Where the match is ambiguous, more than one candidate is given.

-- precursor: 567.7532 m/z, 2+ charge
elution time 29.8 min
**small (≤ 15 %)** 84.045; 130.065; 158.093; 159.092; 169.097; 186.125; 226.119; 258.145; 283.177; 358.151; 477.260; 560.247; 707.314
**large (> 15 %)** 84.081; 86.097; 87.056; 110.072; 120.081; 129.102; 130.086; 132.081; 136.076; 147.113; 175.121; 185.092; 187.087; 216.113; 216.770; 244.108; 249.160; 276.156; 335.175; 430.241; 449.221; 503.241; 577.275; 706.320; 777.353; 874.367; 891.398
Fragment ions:
84.045,E-18 immonium
84.081,K-17 immonium
87.056,N immonium
129.102,y1-18
130.086,y1-17
147.113,y1
159.092,W immonium
216.113,a2
244.108,b2
335.175,y3
358.151,b3
449.221,y4
560.247,y5-17
577.275,y5
706.320,y6
777.353,y7
874.367,y8-17
891.398,y8
Top hit: GWNAEQNGMK
Estimated confidence: high
Other possibilities: none found
Molecular formula: C47H71N15O16S; Intensity explained: 50%; Bond coverage: 7 of 9; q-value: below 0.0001; Protein's organism: Mus musculus

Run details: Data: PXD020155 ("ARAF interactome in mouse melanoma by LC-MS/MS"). Source organism: Mus musculus. Cleaved with trypsin. For these measurements the instrument was Q Exactive HF-X and fragmentation was done by HCD.